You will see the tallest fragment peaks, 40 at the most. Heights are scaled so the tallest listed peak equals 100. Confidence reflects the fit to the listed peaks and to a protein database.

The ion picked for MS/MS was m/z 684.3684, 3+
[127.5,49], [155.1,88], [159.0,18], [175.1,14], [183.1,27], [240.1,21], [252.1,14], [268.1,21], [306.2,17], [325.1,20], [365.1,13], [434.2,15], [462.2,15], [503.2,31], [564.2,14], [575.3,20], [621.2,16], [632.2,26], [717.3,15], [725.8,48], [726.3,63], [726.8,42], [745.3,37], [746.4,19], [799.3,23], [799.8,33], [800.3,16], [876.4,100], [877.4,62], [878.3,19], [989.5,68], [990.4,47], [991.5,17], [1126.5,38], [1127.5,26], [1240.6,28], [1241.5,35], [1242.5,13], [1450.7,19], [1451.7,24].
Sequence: GPIWFPINHLMIESLQR
Estimated probability: 0.99
PTMs: none
Monoisotopic mass: 2050.0822 Da
Mass error: +0.6 ppm
Intensity explained: 66%
Bond coverage: 12 of 16
Source protein: Uncharacterized protein (Tery_1943, Q113X7)
Species: Trichodesmium erythraeum
Measured neutral mass: 2050.083 Da
Assigned peaks:
155.1: b2
159.0: W immonium
175.1: y1
240.1: a3
252.1: y4(2+)
268.1: b3
503.2: y4
564.2: y9(2+)
621.2: y10(2+)
632.2: y5
717.3: y12-NH3(2+) or y12-H2O(2+)
726.3: y12(2+)
745.3: y6
746.4: y6 M+1
799.8: y13(2+)
876.4: y7
877.4: y7 M+1
989.5: y8
990.4: y8 M+1
1126.5: y9
1127.5: y9 M+1
1240.6: y10
1450.7: y12

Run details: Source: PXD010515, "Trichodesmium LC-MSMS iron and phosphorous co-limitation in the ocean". The analysed material came from Trichodesmium erythraeum IMS101. The sample: strain: IMS101. Peptides were generated by digestion with trypsin. Acquired on Orbitrap Fusion. Fragments were measured at unit resolution, so match them within 0.5 m/z.